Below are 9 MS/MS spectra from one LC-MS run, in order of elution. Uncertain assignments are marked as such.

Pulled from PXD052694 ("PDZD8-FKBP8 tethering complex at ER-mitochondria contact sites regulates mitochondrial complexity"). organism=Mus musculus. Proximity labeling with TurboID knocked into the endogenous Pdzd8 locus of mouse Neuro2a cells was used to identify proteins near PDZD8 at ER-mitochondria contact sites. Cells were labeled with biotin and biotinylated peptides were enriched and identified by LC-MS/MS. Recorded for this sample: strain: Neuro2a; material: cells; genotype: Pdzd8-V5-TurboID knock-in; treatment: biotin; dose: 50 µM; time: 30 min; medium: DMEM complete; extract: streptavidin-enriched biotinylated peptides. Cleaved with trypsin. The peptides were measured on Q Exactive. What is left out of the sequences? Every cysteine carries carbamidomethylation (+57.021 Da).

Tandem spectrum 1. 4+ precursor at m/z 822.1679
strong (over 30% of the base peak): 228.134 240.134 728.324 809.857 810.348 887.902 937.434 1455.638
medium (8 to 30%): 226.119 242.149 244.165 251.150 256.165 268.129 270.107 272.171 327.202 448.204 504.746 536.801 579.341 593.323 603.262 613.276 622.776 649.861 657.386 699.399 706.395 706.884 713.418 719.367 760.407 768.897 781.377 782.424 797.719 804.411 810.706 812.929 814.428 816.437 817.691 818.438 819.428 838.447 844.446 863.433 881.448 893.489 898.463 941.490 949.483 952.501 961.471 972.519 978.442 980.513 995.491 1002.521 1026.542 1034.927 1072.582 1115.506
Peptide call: ASEKKIWEVLNIVGVYPDQHDFICGNPR as its M+1 isotope
Match confidence: 0.90
Calculated mass: 3283.6448 Da | Measured neutral mass: 3284.642 Da (M+1 peak) | Residues whose order the peaks leave open: A1-I6, W7-E8, V9-N11, G14-V15, P17-Q19, F22-I23, C24-N26, P27-R28
Explained peaks:
| m/z | ion |
|---|---|
| 228.134 | internal-LN |
| 256.165 | internal-VGV |
| 270.107 | b3-H2O |
| 272.171 | y2 |
| 327.202 | internal-VLN |
| 603.262 | y5 |
| 613.276 | y10-H2O²⁺ |
| 649.861 | b11²⁺ |
| 657.386 | b6 |
| 706.395 | b12²⁺ |
| 728.324 | y12²⁺ |
| 809.857 | y13²⁺ |
| 863.433 | y7 |
| 887.902 | y15²⁺ |
| 937.434 | y16²⁺ |
| 972.519 | b8 |
| 978.442 | y8 |
| 1115.506 | y9 |
| 1455.638 | y12 |

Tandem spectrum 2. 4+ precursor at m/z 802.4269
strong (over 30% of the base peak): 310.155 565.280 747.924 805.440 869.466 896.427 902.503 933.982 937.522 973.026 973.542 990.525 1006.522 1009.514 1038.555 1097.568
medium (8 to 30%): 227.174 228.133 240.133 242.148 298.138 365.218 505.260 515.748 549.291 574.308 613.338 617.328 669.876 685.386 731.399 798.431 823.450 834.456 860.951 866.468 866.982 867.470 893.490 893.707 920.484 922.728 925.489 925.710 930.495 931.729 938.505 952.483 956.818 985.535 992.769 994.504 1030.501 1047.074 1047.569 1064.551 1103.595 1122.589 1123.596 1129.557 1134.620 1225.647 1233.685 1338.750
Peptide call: STGEAVRSQNVMAAASIANIVKSSFGPVGLDK as its M+2 isotope
Match confidence: 0.85
Competing matches: STGEAVRSQNVMAAASIAN(deam)IVKSSFGPVGLDK as its M+1 isotope (confidence 0.05)
Calculated mass: 3203.6609 Da | Measured neutral mass: 3205.678 Da (M+2 peak) | Residues whose order the peaks leave open: S1-A5, V6-N10, S16-I20, S23-F25, G26-K32
Explained peaks (top candidate):
| m/z | ion |
|---|---|
| 515.748 | b10²⁺ |
| 565.280 | b11²⁺ |
| 685.386 | y7 |
| 866.468 | y17²⁺ |
| 893.490 | y18-NH3²⁺ |
| 920.484 | y27³⁺ |
| 937.522 | y19²⁺ |
| 973.026 | y20²⁺ |
| 1006.522 | y10 |
| 1030.501 | b10 |
| 1038.555 | y21²⁺ |
| 1129.557 | b11 |
| 1134.620 | y11 |
| 1233.685 | y12 |

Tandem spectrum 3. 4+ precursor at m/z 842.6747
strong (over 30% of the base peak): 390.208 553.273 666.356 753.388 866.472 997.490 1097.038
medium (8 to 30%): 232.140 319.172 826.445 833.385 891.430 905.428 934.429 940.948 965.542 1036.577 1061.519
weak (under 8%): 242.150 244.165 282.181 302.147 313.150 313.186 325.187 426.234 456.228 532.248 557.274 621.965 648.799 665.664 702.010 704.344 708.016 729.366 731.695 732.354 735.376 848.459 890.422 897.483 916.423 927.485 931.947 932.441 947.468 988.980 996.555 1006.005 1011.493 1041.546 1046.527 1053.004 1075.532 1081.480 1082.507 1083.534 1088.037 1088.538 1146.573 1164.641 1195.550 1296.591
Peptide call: KMTQIM(ox)FEAFNTPAMYVAIQAVLSLYASGR
Match confidence: 0.45
Competing matches: KM(ox)TQIMFEAFNTPAMYVAIQAVLSLYASGR (confidence 0.25); KMTQIMFEAFNTPAM(ox)YVAIQAVLSLYASGR (confidence 0.15)
Measured neutral mass: 3366.670 Da
Explained peaks (top candidate):
| m/z | ion |
|---|---|
| 232.140 | y2 |
| 242.150 | internal-QI |
| 302.147 | y3-NH3 |
| 313.150 | internal-NTP |
| 313.186 | internal-AIQ |
| 319.172 | y3 |
| 390.208 | y4 |
| 553.273 | y5 |
| 666.356 | y6 |
| 735.376 | y7-H2O |
| 753.388 | y7 |
| 848.459 | y8-H2O |
| 866.472 | y8 |
| 965.542 | y9 |
| 1036.577 | y10 |
| 1164.641 | y11 |

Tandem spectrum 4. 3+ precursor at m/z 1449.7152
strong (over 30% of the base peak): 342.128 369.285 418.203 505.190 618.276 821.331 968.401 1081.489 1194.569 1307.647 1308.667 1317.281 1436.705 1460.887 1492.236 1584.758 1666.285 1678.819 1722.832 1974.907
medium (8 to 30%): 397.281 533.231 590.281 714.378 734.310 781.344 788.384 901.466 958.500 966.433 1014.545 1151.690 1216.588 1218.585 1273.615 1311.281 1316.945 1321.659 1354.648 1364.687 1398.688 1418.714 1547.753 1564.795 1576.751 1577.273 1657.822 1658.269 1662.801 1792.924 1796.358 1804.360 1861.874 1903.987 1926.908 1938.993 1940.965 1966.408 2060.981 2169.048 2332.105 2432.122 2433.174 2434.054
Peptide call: LLGLPEDYLYGQSTSYLTYNDFINKELILFSNSDNER as its M+2 isotope
Match confidence: 0.99
Calculated mass: 4344.1114 Da | Measured neutral mass: 4346.124 Da (M+2 peak) | Residues whose order the peaks leave open: L1-L4, P5-E6, G11-Q12, S13-S15, Y16-L17, T18-D21, F22-I23, N32-S33, N35-R37
Explained peaks:
| m/z | ion |
|---|---|
| 342.128 | internal-PED |
| 369.285 | a4 |
| 397.281 | b4 |
| 418.203 | y3 |
| 505.190 | internal-PEDY |
| 533.231 | y4 |
| 618.276 | internal-PEDYL |
| 734.310 | y6 |
| 781.344 | internal-PEDYLY |
| 821.331 | y7 |
| 901.466 | b8 |
| 968.401 | y8 |
| 1014.545 | b9 |
| 1081.489 | y9 |
| 1194.569 | y10 |
| 1216.588 | y20²⁺ |
| 1307.647 | y11 |
| 1354.648 | y22²⁺ |
| 1436.705 | y12 |
| 1492.236 | y25²⁺ |
| 1547.753 | y13-NH3 |
| 1564.795 | y13 |
| 1584.758 | y27²⁺ |
| 1666.285 | y28²⁺ |
| 1678.819 | y14 |
| 1722.832 | y29²⁺ |
| 1804.360 | y30²⁺ |
| 1861.874 | y31²⁺ |
| 1938.993 | y16 |
| 1966.408 | y33-NH3²⁺ |
| 1974.907 | y33²⁺ |

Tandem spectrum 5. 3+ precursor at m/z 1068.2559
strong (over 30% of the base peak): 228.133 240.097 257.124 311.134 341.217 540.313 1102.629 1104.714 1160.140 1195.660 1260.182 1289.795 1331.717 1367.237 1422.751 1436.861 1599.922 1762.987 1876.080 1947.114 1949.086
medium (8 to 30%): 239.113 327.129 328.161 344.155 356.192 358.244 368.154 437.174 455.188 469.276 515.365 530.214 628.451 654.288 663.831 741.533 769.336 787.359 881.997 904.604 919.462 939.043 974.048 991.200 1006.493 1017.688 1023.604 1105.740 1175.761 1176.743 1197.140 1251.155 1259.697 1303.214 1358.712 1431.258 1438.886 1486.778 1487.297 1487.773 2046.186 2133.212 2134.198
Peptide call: LVQQAGSQADASVALYYFNASLYLLRVLK as its M+1 isotope
Match confidence: 0.99
Calculated mass: 3200.7234 Da | Measured neutral mass: 3201.746 Da (M+1 peak) | Residues whose order the peaks leave open: L1-Q3, R26-K29
Explained peaks:
| m/z | ion |
|---|---|
| 228.133 | internal-VQ |
| 257.124 | internal-QQ |
| 328.161 | internal-QQA |
| 341.217 | b3 |
| 344.155 | internal-QAGS |
| 356.192 | internal-VQQ |
| 469.276 | b4 |
| 515.365 | y4 |
| 540.313 | b5 |
| 628.451 | y5 |
| 741.533 | y6 |
| 881.997 | y14²⁺ |
| 904.604 | y7 |
| 974.048 | y16²⁺ |
| 1017.688 | y8 |
| 1023.604 | y17²⁺ |
| 1102.629 | y19²⁺ |
| 1104.714 | y9 |
| 1160.140 | y20²⁺ |
| 1175.761 | y10 |
| 1195.660 | y21²⁺ |
| 1259.697 | y22²⁺ |
| 1289.795 | y11 |
| 1303.214 | y23²⁺ |
| 1331.717 | y24²⁺ |
| 1358.712 | y25-NH3²⁺ |
| 1367.237 | y25²⁺ |
| 1422.751 | y26-NH3²⁺ |
| 1431.258 | y26²⁺ |
| 1436.861 | y12 |
| 1486.778 | y27-NH3²⁺ |
| 1599.922 | y13 |
| 1762.987 | y14 |
| 1876.080 | y15 |
| 1947.114 | y16 |
| 2046.186 | y17 |
| 2133.212 | y18 |
| 2134.198 | y18 iso1 |

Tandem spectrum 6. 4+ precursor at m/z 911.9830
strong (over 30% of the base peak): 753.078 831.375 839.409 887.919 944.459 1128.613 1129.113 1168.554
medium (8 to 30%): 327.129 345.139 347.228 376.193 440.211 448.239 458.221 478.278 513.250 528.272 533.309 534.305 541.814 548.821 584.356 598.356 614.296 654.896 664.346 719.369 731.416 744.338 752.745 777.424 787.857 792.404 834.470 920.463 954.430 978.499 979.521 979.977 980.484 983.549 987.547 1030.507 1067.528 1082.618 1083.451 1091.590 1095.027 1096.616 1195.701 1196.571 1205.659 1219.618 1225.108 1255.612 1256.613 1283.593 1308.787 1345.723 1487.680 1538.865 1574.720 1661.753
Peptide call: NDKAVKDLVVLLFETALLSSGFSLEDPQTHSNR as its M+1 isotope
Match confidence: 0.99
Calculated mass: 3642.8893 Da | Measured neutral mass: 3643.903 Da (M+1 peak) | Residues whose order the peaks leave open: N1-V5, K6-V9, G21-F22, L24-E25, P27-Q28, S31-R33
Explained peaks:
| m/z | ion |
|---|---|
| 376.193 | y3 |
| 513.250 | y4 |
| 528.272 | b5 |
| 533.309 | b10-NH3²⁺ |
| 541.814 | b10²⁺ |
| 598.356 | b11²⁺ |
| 614.296 | y5 |
| 654.896 | b12²⁺ |
| 744.338 | y13²⁺ |
| 787.857 | y14²⁺ |
| 831.375 | y15²⁺ |
| 834.470 | b15-H2O²⁺ |
| 839.409 | y7 |
| 887.919 | y16²⁺ |
| 944.459 | y17²⁺ |
| 954.430 | y8 |
| 979.977 | y18²⁺ |
| 980.484 | y18²⁺ iso1 |
| 983.549 | b9 |
| 1030.507 | y19²⁺ |
| 1082.618 | b10 |
| 1095.027 | y20²⁺ |
| 1168.554 | y21²⁺ |
| 1195.701 | b11 |
| 1196.571 | y10 |
| 1225.108 | y22²⁺ |
| 1283.593 | y11 |
| 1308.787 | b12 |
| 1345.723 | b25²⁺ |
| 1487.680 | y13 |
| 1574.720 | y14 |
| 1661.753 | y15 |

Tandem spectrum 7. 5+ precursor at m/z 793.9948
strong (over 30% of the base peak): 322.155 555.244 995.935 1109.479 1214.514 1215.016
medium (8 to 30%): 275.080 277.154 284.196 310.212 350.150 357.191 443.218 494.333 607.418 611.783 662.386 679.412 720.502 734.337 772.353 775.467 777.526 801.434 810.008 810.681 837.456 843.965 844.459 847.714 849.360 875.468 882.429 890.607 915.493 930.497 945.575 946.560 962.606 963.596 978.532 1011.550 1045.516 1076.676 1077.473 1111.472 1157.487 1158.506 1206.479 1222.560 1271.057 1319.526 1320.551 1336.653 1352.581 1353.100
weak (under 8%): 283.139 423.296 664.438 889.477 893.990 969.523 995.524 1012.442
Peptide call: NAPVLLALLGIWYINCYGCETHALLPYDQYMHR as its M+1 isotope
Match confidence: 0.90
Calculated mass: 3963.9263 Da | Measured neutral mass: 3964.938 Da (M+1 peak) | Residues whose order the peaks leave open: N1-P3, V4-A7, L8-G10, I11-W12, G18-L24, Q29-Y30, M31-R33
Explained peaks:
| m/z | ion |
|---|---|
| 275.080 | internal-NC |
| 277.154 | internal-YI |
| 283.139 | b3 |
| 284.196 | internal-LLG |
| 310.212 | internal-PVL |
| 322.155 | internal-WY-CO |
| 350.150 | internal-WY |
| 357.191 | internal-GIW |
| 423.296 | internal-PVLL |
| 443.218 | y3 |
| 494.333 | internal-PVLLA |
| 555.244 | y8²⁺ |
| 607.418 | internal-PVLLAL |
| 611.783 | y9²⁺ |
| 662.386 | b7-NH3 |
| 679.412 | b7 |
| 734.337 | y5 |
| 775.467 | b8-NH3 |
| 810.008 | y19³⁺ |
| 847.714 | y20³⁺ |
| 849.360 | y6 |
| 945.575 | b10-NH3 |
| 962.606 | b10 |
| 995.935 | y16²⁺ |
| 1012.442 | y7 |
| 1077.473 | y17²⁺ |
| 1109.479 | y8 |
| 1157.487 | y18²⁺ |
| 1214.514 | y19²⁺ |
| 1215.016 | y19²⁺ iso1 |
| 1222.560 | y9 |
| 1271.057 | y20²⁺ |
| 1352.581 | y21²⁺ |

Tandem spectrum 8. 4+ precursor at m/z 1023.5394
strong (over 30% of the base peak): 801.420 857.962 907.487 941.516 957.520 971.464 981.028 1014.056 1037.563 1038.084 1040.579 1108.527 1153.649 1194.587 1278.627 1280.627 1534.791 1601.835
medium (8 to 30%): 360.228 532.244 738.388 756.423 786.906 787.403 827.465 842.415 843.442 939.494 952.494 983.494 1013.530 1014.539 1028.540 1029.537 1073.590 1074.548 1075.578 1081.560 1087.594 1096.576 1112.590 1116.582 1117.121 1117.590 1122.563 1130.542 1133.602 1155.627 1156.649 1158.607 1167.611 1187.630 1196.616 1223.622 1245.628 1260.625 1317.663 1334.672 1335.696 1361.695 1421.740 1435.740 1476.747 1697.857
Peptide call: LDTAMWLSRLFTVYCSALFVLPLLGLHEAASFYQR as its M+2 isotope
Match confidence: 0.90
Calculated mass: 4088.1056 Da | Measured neutral mass: 4090.128 Da (M+2 peak) | Residues whose order the peaks leave open: L1-M5, W6-R9, C15-A17, P22-L24, G25-L26, A29-R35
Explained peaks:
| m/z | ion |
|---|---|
| 360.228 | internal-LFV |
| 532.244 | b5 |
| 801.420 | y14²⁺ |
| 842.415 | y7 |
| 857.962 | y15²⁺ |
| 907.487 | y16²⁺ |
| 971.464 | y8 |
| 981.028 | y17²⁺ |
| 1037.563 | y18²⁺ |
| 1074.548 | b9 |
| 1108.527 | y9 |
| 1187.630 | b10 |
| 1196.616 | y21²⁺ |
| 1260.625 | y11-H2O |
| 1278.627 | y11 |
| 1317.663 | b11-NH3 |
| 1334.672 | b11 |
| 1435.740 | b12 |
| 1534.791 | b13 |
| 1601.835 | y14 |
| 1697.857 | b14 |

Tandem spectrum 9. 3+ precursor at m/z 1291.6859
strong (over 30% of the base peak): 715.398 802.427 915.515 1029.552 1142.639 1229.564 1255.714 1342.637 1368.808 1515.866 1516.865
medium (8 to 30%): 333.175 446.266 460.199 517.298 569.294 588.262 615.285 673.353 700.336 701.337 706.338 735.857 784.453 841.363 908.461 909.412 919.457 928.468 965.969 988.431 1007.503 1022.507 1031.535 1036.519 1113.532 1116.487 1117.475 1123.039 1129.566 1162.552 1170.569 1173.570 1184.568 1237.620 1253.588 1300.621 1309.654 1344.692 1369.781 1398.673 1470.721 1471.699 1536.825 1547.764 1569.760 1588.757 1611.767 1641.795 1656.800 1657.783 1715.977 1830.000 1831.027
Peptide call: AGGEHFQNFQLLGAWCLLNSLFLILNLSPTALADK as its M+1 isotope
Match confidence: 0.55
Competing matches: AGGEHFQNFQLLGAWCLLN(deam)SLFLILNLSPTALADK (confidence 0.45)
Measured neutral mass: 3872.036 Da (M+1 peak)
Explained peaks (top candidate):
| m/z | ion |
|---|---|
| 333.175 | y3 |
| 446.266 | y4 |
| 460.199 | internal-WCL |
| 517.298 | y5 |
| 569.294 | internal-PTALAD |
| 615.285 | b11²⁺ |
| 700.336 | b13²⁺ |
| 715.398 | y7 |
| 735.857 | b14²⁺ |
| 802.427 | y8 |
| 841.363 | b8 |
| 915.515 | y9 |
| 988.431 | b9 |
| 1029.552 | y10 |
| 1113.532 | b20-H2O²⁺ |
| 1116.487 | b10 |
| 1142.639 | y11 |
| 1170.569 | b21-NH3²⁺ |
| 1229.564 | b11 |
| 1255.714 | y12 |
| 1300.621 | b23-NH3²⁺ |
| 1342.637 | b12 |
| 1368.808 | y13 |
| 1369.781 | y25-H2O²⁺ |
| 1470.721 | b14 |
| 1515.866 | y14 |
| 1516.865 | y14 iso1 |
| 1656.800 | b15 |
| 1715.977 | y16 |